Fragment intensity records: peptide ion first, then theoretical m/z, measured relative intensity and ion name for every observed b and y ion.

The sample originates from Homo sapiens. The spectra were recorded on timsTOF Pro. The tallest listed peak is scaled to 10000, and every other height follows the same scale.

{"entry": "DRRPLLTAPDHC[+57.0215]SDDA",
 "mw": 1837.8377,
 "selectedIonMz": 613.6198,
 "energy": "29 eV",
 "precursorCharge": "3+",
 "x": [407.141, 428.236, 458.659, 462.275, 510.801, 567.172, 568.315, 636.844, 704.230, 716.859, 817.889, 862.413, 875.402, 916.310, 1020.595, 1135.622],
 "i": [1831, 3428, 4553, 3850, 2394, 3381, 10000, 1409, 1503, 1080, 1361, 4741, 2441, 2113, 1597, 1080],
 "label": ["y4", "b3", "y8++", "b8++", "b9++", "y5", "b10++", "b11++", "y6", "b12++", "b14++", "y15++", "b15++", "y8", "b9", "b10"]}

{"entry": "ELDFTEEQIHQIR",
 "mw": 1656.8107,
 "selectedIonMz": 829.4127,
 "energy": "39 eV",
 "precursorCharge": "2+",
 "x": [288.203, 358.161, 416.262, 505.229, 553.320, 606.277, 666.405, 735.320, 794.463, 864.362, 923.506, 992.421, 1052.548, 1105.505, 1153.596, 1242.564, 1300.664, 1370.622, 1415.691],
 "i": [3044, 8369, 5381, 3479, 10000, 652, 4021, 1793, 2827, 1793, 8643, 1305, 4512, 1631, 8643, 2010, 544, 2010, 652],
 "label": ["y2", "b3", "y3", "b4", "y4", "b5", "y5", "b6", "y6", "b7", "y7", "b8", "y8", "b9", "y9", "b10", "y10", "b11", "y11"]}

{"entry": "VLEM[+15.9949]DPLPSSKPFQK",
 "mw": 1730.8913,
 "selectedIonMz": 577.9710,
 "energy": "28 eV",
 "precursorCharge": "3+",
 "x": [213.160, 275.171, 324.197, 342.202, 422.240, 459.756, 489.238, 519.293, 564.824, 604.265, 622.338, 647.388, 695.855, 701.317, 729.371, 734.420, 760.377, 814.401, 816.919, 821.452, 918.504, 1031.588, 1128.641],
 "i": [6108, 3960, 739, 3757, 3088, 5435, 671, 9126, 7383, 7515, 5840, 2751, 1812, 4026, 5103, 3354, 7720, 2416, 1946, 2281, 10000, 1074, 3289],
 "label": ["b2", "y2", "y5++", "b3", "y3", "y8++", "b4", "y4", "y10++", "b5", "y11++", "y5", "y12++", "b6", "b13++", "y6", "y13++", "b7", "y14++", "y7", "y8", "y9", "y10"]}

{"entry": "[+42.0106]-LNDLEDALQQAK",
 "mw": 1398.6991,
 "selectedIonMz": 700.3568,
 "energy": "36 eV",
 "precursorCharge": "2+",
 "x": [270.145, 346.208, 385.172, 474.267, 498.256, 587.351, 627.298, 658.388, 742.325, 773.415, 813.362, 902.458, 926.447, 1015.542, 1130.569, 1244.612],
 "i": [2893, 3967, 10000, 6035, 3555, 5288, 5039, 5039, 3635, 6860, 4712, 8594, 3223, 3472, 3472, 1984],
 "label": ["b2", "y3", "b3", "y4", "b4", "y5", "b5", "y6", "b6", "y7", "b7", "y8", "b8", "y9", "y10", "y11"]}